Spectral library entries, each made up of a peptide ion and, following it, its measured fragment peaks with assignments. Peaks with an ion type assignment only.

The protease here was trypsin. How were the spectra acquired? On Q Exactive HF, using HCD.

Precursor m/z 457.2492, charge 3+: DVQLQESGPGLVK
187.108 = 100 (a2), 343.162 = 44 (b3)
129.103 = 37 (y1-H2O), 514.296 = 35 (y10 2+)
215.103 = 33 (b2), 101.072 = 32 (Imm-Q)
513.341 = 28 (y5), 147.113 = 24 (y1)
657.393 = 23 (y7), 570.363 = 23 (y6)
257.174 = 22 (y5 2+), 127.087 = 21 (internal GP-CO)
246.182 = 18 (y2), 102.056 = 18 (Imm-E)
268.167 = 15 (internal PGL), 130.087 = 15 (y1-NH3)
155.082 = 14 (internal GP), 416.288 = 13 (y4)
242.151 = 12 (internal QL), 786.438 = 10 (y8)
214.156 = 7 (internal QL-CO), 768.424 = 6 (y8-H2O)
370.210 = 6 (internal QLQ), 212.104 = 6 (internal GPG)
448.747 = 5 (y9-H2O 2+), 258.109 = 5 (internal QE)
228.171 = 5 (y2-H2O)
ID confidence: very high

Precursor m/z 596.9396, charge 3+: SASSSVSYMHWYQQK
131.082 = 100 (a2), 136.076 = 78 (Imm-Y)
129.103 = 46 (y1-H2O), 159.077 = 45 (b2)
147.113 = 25 (y1), 752.374 = 21 (y5)
130.087 = 16 (y1-NH3), 889.431 = 15 (y6)
566.296 = 14 (y4), 635.790 = 13 (y9 2+)
258.145 = 12 (y2-NH3), 1270.573 = 10 (y9)
1020.474 = 9 (y7), 159.092 = 8 (Imm-W)
275.172 = 7 (y2), 257.162 = 7 (y2-H2O)
386.206 = 6 (y3-NH3)
ID confidence: very high

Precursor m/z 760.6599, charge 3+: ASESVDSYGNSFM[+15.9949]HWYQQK
159.077 = 100 (b2), 286.104 = 93 (internal SES-H2O)
270.109 = 87 (b3-H2O), 566.294 = 83 (y4)
258.146 = 74 (y2-NH3), 357.141 = 71 (b4-H2O)
752.376 = 64 (y5), 721.324 = 57 (y11 2+)
871.885 = 56 (y14-CH4SO 2+), 386.209 = 53 (y3-NH3)
846.367 = 48 (y13 2+), 904.382 = 45 (y14 2+ isotope)
275.172 = 44 (y2), 903.886 = 36 (y14 2+)
257.161 = 36 (y2-H2O), 304.115 = 35 (internal SES)
302.135 = 34 (internal SVD), 803.352 = 34 (y12 2+ isotope)
889.421 = 32 (y6), 385.220 = 31 (y3-H2O)
1270.579 = 30 (y9), 159.092 = 29 (Imm-W)
972.469 = 29 (y7-CH4SO), 802.850 = 28 (y12 2+)
953.419 = 28 (y15 2+)
ID confidence: very high

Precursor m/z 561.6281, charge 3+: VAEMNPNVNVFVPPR
615.363 = 100 (y5), 369.225 = 92 (y3)
468.294 = 51 (y4), 120.081 = 45 (Imm-F)
175.120 = 37 (y1), 212.104 = 31 (internal NP)
352.198 = 30 (y3-NH3), 171.113 = 30 (b2)
828.477 = 30 (y7), 714.431 = 24 (y6)
143.118 = 22 (a2), 425.215 = 19 (internal NPNV)
300.156 = 18 (b3), 186.124 = 16 (internal NV-CO)
545.240 = 16 (b5), 219.150 = 14 (internal VF-CO)
311.172 = 13 (internal PNV), 272.173 = 12 (y2)
756.333 = 12 (b7), 185.117 = 11 (y3 2+)
201.087 = 10 (internal AE), 214.119 = 10 (internal NV)
524.285 = 9 (internal PNVNV), 738.325 = 9 (b7-H2O)
351.214 = 9 (y3-H2O), 739.311 = 8 (b7-NH3)
247.145 = 8 (internal VF), 255.146 = 7 (y2-NH3)
528.210 = 7 (b5-NH3), 855.402 = 7 (b8)
ID confidence: very high

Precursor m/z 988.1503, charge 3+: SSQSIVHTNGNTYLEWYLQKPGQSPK
613.332 = 100 (y6), 741.430 = 30 (y7)
982.578 = 30 (y9), 1145.636 = 26 (y10)
244.166 = 25 (y2), 869.490 = 21 (y8)
852.466 = 19 (y8-NH3), 1331.710 = 17 (y11)
485.238 = 12 (b5-H2O), 331.199 = 12 (y3)
739.376 = 11 (b7), 1460.768 = 10 (y12)
605.279 = 9 (b12-NH3 2+), 372.153 = 9 (b4-H2O)
1172.589 = 8 (y20-NH3 2+), 1209.562 = 8 (b12-NH3)
573.322 = 8 (y10 2+), 516.278 = 8 (y5)
216.098 = 8 (internal SQ), 595.326 = 8 (y6-H2O)
498.272 = 8 (y5-H2O), 370.174 = 8 (internal PGQS)
243.134 = 7 (internal LE), 390.162 = 7 (b4)
666.367 = 7 (y11 2+), 215.140 = 7 (internal LE-CO)
283.142 = 7 (internal PGQ), 226.155 = 6 (y2-H2O)
596.305 = 6 (y6-NH3), 503.247 = 5 (b5)
1215.596 = 5 (b21-NH3 2+)
ID confidence: high